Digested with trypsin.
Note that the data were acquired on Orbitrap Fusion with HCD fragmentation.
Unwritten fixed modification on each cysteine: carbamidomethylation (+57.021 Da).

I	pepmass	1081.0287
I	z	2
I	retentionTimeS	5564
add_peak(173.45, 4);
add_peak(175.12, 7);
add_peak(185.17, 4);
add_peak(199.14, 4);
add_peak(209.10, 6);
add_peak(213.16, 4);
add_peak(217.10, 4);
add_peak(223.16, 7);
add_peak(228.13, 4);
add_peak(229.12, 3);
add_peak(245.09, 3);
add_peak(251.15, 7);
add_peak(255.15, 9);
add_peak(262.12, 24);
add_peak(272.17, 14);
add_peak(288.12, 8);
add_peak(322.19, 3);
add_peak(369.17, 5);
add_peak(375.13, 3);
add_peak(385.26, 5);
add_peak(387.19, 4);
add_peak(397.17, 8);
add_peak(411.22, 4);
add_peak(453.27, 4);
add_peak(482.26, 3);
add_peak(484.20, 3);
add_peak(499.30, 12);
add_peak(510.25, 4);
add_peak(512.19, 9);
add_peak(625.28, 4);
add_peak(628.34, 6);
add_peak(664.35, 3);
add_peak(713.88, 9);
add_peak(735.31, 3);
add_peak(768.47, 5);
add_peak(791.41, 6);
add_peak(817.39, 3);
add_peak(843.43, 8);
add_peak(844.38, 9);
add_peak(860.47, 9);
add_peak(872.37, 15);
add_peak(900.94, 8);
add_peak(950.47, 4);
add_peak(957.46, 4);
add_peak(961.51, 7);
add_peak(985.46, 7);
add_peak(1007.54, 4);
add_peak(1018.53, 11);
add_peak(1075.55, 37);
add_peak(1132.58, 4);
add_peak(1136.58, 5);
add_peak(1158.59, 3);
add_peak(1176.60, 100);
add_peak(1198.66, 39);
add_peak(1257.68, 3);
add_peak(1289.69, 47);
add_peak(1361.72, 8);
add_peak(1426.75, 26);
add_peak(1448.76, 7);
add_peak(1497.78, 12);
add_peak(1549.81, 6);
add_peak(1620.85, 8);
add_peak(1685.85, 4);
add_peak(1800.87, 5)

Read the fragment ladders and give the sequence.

For precursor m/z 1081.0287 and charge 2+: neutral mass 2160.043 Da.

y series, read from the C-terminus, beginning at water plus a proton (19.018):
y1 175.12: +156.10 = R
y2 272.17: +97.05 = P
y3 385.26: +113.09 = L/I
y4 499.30: +114.04 = N
y5 628.34: +129.04 = E
y6 791.41: +163.07 = Y
y8 961.51: +170.10 = a gap that may be A + V, or G + L/I (this step gives no order)
y9 1018.53: +57.02 = G
y10 1075.55: +57.02 = G
y11 1176.60: +101.05 = T
y12 1289.69: +113.09 = L/I
y13 1426.75: +137.06 = H
y14 1497.78: +71.03 = A
y16 1685.85: +188.07 = a gap that may be G + M, or S + T (this step gives no order)
y17 1800.87: +115.02 = possibly D
Gap between the last y ion and the whole peptide (MH+): 360.18 = an unread stretch

b series, N-terminal end first, starting from the mass of a proton (1.007):
b2 262.12: +261.11 = a gap that may be F + N (this step gives no order)
b ion 735.31: +473.19 = an unread stretch
b ion 872.37: +137.06 = H
b ion 985.46: +113.09 = L/I

The complement of y 1800.87 lies 99.07 from b 262.12: V

These singly charged ions give only part of the sequence: [gap 261.11]V[gap 115.02][gap 188.07]AHLTGG[gap 170.10]YENLPR. L is written for L/I.

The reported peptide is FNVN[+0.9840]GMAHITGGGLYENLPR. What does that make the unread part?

261.11: FN, 261.111 by calculation
115.02: N[+0.9840], 115.027 by calculation
188.07: GM, 188.062 by calculation
170.10: GL, 170.106 by calculation
Calculated mass 2160.042 Da; observed 2160.043 Da.

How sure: 99%
Labelled peaks: y1+ 175.12 | int AH 209.10 | int HI-CO 223.16 | int NL 228.13 | b2-NH3+ 245.09 | int HI 251.15 | y2-NH3+ 255.15 | b2+ 262.12 | y2+ 272.17 | int AHI 322.19 | int N[+0.9840]GMA 375.13 | y3+ 385.26 | int GMAH 397.17 | y4+ 499.30 | y5+ 628.34 | y13++ 713.88 | b7+ 735.31 | y6+ 791.41 | y16++ 843.43 | a8+ 844.38 | b8+ 872.37 | y17++ 900.94 | y18++ 950.47 | a9+ 957.46 | y8+ 961.51 | b9+ 985.46 | y9+ 1018.53 | y10+ 1075.55 | y11-H2O+ 1158.59 | y11+ 1176.60 | y12+ 1289.69 | y13+ 1426.75 | y14+ 1497.78 | y16+ 1685.85 | y17+ 1800.87